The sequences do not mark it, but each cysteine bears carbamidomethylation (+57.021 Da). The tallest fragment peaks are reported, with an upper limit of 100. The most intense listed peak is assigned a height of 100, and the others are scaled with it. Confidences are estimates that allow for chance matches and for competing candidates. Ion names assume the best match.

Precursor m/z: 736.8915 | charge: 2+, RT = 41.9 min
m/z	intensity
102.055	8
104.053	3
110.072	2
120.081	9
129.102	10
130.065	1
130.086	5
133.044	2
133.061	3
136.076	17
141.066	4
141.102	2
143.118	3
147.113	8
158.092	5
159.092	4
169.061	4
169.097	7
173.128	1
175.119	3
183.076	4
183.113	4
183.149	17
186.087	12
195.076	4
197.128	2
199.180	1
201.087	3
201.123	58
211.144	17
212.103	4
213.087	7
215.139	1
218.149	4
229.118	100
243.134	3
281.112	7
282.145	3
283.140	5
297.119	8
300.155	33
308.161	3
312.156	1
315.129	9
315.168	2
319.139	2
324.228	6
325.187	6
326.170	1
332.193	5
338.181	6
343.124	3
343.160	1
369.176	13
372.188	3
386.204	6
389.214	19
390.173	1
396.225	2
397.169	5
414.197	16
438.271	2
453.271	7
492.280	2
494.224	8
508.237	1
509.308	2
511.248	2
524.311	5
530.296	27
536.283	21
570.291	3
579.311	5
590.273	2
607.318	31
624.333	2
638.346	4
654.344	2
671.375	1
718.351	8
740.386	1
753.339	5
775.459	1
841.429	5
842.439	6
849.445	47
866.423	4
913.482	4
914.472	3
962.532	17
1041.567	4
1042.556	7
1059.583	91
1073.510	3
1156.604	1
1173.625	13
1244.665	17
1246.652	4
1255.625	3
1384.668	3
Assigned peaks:
147.113: y1
218.149: y2
332.193: y3
389.214: y4
536.283: y5
607.318: y6
849.445: y8
962.532: y9
1059.583: y10
530.296: y10^2
1173.625: y11
1244.665: y12
229.118: b2
300.155: b3
414.197: b4
511.248: b5
624.333: b6
1255.625: b12
129.102: y1-H2O
130.086: y1-NH3
315.168: y3-NH3
372.188: y4-NH3
718.351: y7-H2O
1041.567: y10-H2O
1042.556: y10-NH3
1156.604: y11-NH3
282.145: b3-H2O
397.169: b4-NH3
494.224: b5-NH3
201.123: a2
386.204: a4
158.092: int AN-CO
183.076: int EA-H2O
183.149: int PL-CO
186.087: int AN
201.087: int EA
211.144: int PL
212.103: int NP
215.139: int LE-CO
243.134: int LE
283.140: int ANP
297.119: int EAN-H2O
315.129: int EAN
319.139: int FGN
324.228: int PLL
325.187: int NPL
396.225: int ANPL
438.271: int NPLL
453.271: int PLLE
524.311: int PLLEA
671.375: int PLLEAF
102.055: immonium E
120.081: immonium F
Top hit: VEANPLLEAFGNAK, 0.99
Modified residues: none
Formula: C66H105N17O21
Intensity explained: 81%
Bonds covered: 11 of 13
From protein: Unconventional myosin-VI (MYO6, Q9UM54)
Protein's organism: Homo sapiens
Residues the ladder does not order: V1-E2, L7-E8

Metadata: The sample comes from Homo sapiens. Recorded for this sample: run type: fraction series; strain: Hep3B; material: cells; health: hepatocellular carcinoma; method: Q Exactive, data-dependent LC-MS/MS; fraction: fraction 10. Fragment ions were generated by HCD.